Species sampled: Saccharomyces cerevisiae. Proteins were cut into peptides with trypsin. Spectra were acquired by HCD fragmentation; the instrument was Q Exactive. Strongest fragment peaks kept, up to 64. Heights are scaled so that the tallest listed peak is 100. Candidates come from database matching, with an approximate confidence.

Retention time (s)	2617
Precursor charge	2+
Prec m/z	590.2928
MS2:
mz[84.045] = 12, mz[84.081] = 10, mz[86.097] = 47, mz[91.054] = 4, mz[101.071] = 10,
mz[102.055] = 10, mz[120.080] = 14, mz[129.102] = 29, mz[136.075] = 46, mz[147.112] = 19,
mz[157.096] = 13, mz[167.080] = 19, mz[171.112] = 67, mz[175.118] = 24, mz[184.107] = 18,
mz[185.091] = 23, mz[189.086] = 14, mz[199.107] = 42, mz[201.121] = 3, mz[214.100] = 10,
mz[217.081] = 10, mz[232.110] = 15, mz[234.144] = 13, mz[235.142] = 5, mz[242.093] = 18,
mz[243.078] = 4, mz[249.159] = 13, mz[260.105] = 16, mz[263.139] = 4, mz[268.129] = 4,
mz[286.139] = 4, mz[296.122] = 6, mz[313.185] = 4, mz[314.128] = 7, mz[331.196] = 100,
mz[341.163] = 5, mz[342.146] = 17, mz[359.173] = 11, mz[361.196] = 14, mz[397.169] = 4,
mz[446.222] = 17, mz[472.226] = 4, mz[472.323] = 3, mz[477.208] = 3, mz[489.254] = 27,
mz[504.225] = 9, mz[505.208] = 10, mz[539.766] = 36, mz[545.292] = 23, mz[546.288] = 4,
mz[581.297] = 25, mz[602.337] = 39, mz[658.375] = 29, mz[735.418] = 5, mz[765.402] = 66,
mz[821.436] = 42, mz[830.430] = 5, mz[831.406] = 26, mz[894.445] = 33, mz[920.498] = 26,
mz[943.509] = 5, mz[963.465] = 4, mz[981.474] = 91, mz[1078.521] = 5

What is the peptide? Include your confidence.
TPSEYIQWR [very strong, 99%]

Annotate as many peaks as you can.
[(84.05, "imm(E-H2O)"), (86.10, "imm(L/I)"), (101.07, "imm(Q)"), (102.06, "imm(E)"), (136.08, "imm(Y)"), (157.10, "internal-PS-CO"), (167.08, "internal-PS-H2O"), (171.11, "a2"), (175.12, "y1"), (185.09, "internal-PS"), (189.09, "internal-SE-CO"), (199.11, "b2"), (217.08, "internal-SE"), (268.13, "b3-H2O"), (286.14, "b3"), (361.20, "y2"), (397.17, "b4-H2O"), (472.23, "y3-NH3"), (489.25, "y3"), (539.77, "y8²⁺"), (602.34, "y4"), (765.40, "y5"), (894.45, "y6"), (963.47, "y7-H2O"), (981.47, "y7"), (1078.52, "y8")]

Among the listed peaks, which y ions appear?
y1, y2, y3, y4, y5, y6, y7 and y8.

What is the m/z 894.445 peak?
The ion observed at m/z 894.445 is y6. It represents the last 6 residues (EYIQWR), charge 1+.